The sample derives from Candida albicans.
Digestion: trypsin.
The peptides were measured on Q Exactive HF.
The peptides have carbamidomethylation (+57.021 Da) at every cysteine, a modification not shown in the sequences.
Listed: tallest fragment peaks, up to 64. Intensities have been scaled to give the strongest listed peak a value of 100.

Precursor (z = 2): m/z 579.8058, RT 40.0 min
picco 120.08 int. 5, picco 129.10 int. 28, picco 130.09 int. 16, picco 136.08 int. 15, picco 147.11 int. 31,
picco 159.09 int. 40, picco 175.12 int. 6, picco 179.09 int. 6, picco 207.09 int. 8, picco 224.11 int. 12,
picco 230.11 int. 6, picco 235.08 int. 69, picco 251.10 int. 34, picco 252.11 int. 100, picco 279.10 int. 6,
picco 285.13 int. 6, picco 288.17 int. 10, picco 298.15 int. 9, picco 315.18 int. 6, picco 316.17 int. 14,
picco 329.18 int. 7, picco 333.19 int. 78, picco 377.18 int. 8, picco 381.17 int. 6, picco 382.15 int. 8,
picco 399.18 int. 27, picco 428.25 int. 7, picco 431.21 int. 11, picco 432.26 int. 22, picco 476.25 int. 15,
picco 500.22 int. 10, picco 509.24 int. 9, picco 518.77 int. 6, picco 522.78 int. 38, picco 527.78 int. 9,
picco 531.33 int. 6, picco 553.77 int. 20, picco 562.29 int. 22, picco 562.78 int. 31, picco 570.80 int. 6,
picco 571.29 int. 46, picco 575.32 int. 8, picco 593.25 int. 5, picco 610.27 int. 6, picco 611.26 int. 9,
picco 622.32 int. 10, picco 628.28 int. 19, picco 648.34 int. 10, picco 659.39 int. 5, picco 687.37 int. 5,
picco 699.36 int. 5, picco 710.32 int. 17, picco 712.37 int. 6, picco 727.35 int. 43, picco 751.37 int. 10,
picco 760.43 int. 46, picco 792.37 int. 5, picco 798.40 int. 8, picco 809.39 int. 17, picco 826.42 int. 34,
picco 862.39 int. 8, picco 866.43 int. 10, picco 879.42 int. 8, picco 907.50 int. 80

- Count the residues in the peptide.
  Residue count: 9.

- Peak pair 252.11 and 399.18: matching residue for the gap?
  The spacing of 147.07 matches phenylalanine (F), whose residue mass is 147.07.

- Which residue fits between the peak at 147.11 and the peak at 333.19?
  The distance between the peaks is 186.08, which fits the residue mass of tryptophan (W), 186.08.

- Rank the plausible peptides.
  {"NHFTQVVWK": 0.99}

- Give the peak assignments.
  120.08 → F immonium
129.10 → y1-H2O+
130.09 → y1-NH3+
147.11 → y1+
159.09 → W immonium
224.11 → a2+
230.11 → internal TQ
235.08 → b2-NH3+
252.11 → b2+
285.13 → internal HF
315.18 → y2-H2O+
316.17 → y2-NH3+
329.18 → internal TQV
333.19 → y2+
377.18 → internal FTQ
381.17 → b3-H2O+
382.15 → b3-NH3+
399.18 → b3+
428.25 → internal TQVV
432.26 → y3+
476.25 → internal FTQV
500.22 → b4+
522.78 → y8++
531.33 → y4+
570.80 → precursor-H2O++
571.29 → precursor-NH3++
610.27 → b5-H2O+
611.26 → b5-NH3+
628.28 → b5+
659.39 → y5+
699.36 → a6+
710.32 → b6-NH3+
727.35 → b6+
760.43 → y6+
809.39 → b7-NH3+
826.42 → b7+
907.50 → y7+

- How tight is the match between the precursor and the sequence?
  Against the calculated m/z of 579.8064, the error is -1.0 ppm.

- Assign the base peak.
  Ion b2+ is the peak at m/z 252.11: the first 2 residues (NH), charge 1+.

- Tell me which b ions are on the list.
  b2, b3, b4, b5, b6 and b7.

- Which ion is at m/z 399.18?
  Identity of m/z 399.18: b3+ - the first 3 residues (NHF), charge 1+.